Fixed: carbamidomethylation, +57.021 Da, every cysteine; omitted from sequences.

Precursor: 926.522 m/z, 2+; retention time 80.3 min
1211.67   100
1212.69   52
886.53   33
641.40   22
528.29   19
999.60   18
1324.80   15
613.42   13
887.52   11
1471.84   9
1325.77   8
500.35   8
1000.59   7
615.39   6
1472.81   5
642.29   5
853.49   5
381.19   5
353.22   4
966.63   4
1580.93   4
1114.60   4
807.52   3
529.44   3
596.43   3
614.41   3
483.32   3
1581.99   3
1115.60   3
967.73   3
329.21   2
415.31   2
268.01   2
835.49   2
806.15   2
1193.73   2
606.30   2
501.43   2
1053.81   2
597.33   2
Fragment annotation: 381.19 b4, 528.29 b5, 529.44 b5+i, 613.42 a6, 615.39 y5, 641.40 b6, 642.29 b6+i, 835.49 b8-H2O, 853.49 b8, 886.53 y8, 887.52 y8+i, 966.63 b9, 967.73 b9+i, 999.60 y9, 1000.59 y9+i, 1114.60 y10, 1115.60 y10+i, 1193.73 y11-H2O, 1211.67 y11, 1212.69 y11+i, 1324.80 y12, 1325.77 y12+i, 1471.84 y13, 1472.81 y13+i, 1580.93 b15, 1581.99 b15+i
Peptide call: PGLLFLPDLPSSPFVPR
Match confidence: 0.99
Alternatives: none in contention
Formula: C90H138N20O22; Calculated mass: 1851.0295 Da; Share of listed intensity explained: 90%; Bond coverage: 8 of 16; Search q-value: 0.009; Measured neutral mass: 1851.029 Da; Stretches of unproven order: P1-L4, P10-S12, P13-V15, P16-R17

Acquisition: Species listed for the study: Mus musculus and Rattus norvegicus. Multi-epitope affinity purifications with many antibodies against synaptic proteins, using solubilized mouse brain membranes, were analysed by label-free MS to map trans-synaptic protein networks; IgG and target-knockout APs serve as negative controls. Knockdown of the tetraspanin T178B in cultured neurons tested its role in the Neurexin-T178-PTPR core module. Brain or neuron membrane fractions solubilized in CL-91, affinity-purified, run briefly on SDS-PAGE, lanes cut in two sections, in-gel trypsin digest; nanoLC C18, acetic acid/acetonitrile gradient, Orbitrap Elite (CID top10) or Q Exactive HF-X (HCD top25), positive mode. The sample: material: brain membrane fraction; treatment: affinity purification with anti-GBRG2; method: Orbitrap Elite, CID top10. Protein cleavage by trypsin. Fragment m/z values are accurate only to about 0.5.